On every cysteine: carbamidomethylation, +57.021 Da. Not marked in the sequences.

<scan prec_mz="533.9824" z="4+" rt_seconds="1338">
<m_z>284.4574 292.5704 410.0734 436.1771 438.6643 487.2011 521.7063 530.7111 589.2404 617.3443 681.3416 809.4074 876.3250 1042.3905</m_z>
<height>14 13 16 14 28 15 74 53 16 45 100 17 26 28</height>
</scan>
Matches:
- HGHNEGDEPSYTQPVM(ox)YR [high, 90%]
PTMs: oxidation on M16
Molecular formula: C90H129N27O32S
Intensity explained: 84%
Backbone bonds with an ion: 5 of 17
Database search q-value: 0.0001
Source protein: Multifunctional 2-oxoglutarate metabolism enzyme (kgd, A0A0D8FS52)
Organism: Ferrimicrobium acidiphilum
Fragment ions: y5 = 681.3416 | y6 = 809.4074 | b8 = 876.3250 | b8^2 = 438.6643 | b9^2 = 487.2011 | b10^2 = 530.7111 | y5-CH4SO = 617.3443 | b10-H2O = 1042.3905 | b10-H2O^2 = 521.7063

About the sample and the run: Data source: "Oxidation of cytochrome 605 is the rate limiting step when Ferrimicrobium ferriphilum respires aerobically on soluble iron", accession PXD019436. The origin of the sample is Ferrimicrobium acidiphilum DSM 19497. Sample conditions: strain: DSM 19497; material: cells. For digestion, trypsin was used. These are HCD spectra acquired on Orbitrap Fusion.